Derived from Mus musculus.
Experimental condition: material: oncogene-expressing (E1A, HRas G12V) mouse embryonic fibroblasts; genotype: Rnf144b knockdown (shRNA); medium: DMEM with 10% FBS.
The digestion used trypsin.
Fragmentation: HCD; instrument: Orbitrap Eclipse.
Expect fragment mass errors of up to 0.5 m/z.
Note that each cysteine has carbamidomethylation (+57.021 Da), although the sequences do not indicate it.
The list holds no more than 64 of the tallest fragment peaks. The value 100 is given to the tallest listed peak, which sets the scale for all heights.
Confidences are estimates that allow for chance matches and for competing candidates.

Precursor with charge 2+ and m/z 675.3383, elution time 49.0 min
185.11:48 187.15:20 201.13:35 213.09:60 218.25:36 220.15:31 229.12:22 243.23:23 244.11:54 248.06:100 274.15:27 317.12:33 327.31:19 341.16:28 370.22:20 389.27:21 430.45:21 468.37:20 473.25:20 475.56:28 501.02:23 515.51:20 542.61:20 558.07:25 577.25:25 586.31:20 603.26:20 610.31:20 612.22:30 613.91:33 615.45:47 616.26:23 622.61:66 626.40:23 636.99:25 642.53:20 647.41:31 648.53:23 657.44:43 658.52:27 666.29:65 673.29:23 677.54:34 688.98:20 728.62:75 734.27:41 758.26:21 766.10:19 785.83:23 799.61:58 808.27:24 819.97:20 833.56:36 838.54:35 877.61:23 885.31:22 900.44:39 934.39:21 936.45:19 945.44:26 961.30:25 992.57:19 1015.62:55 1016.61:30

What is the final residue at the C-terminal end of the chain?
The residue is lysine (K).

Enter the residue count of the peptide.
Peptide length = 13 residues.

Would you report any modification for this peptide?
Modifications to report: none.

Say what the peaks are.
218.25 is y2 +AK, 430.45 is y4 +IV, 615.45 is y6 +NA, 728.62 is y7 +L, 799.61 is y8 +A, 900.44 is y9 +T, 1015.62 is y10 +D, 248.06 is b2 +SC, 220.15 is a2, 317.12 is y3 or b3-H2O, 666.29 is precursor-H2O²⁺, 616.26 is y6 13C, 1016.61 is y10 13C

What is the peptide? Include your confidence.
SCSDTALNAIVAK - confident, 99%

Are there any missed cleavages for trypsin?
No, none.

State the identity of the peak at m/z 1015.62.
The ion y10 gives the peak at m/z 1015.62; it corresponds to the last 10 residues (DTALNAIVAK), charge 1+.

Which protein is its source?
Cerebellar degeneration-related protein 2-like (Cdr2l, A2A6T1), residues 316 to 328.

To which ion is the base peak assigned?
Peak m/z 248.06 -> b2: the first 2 residues (SC), charge 1+.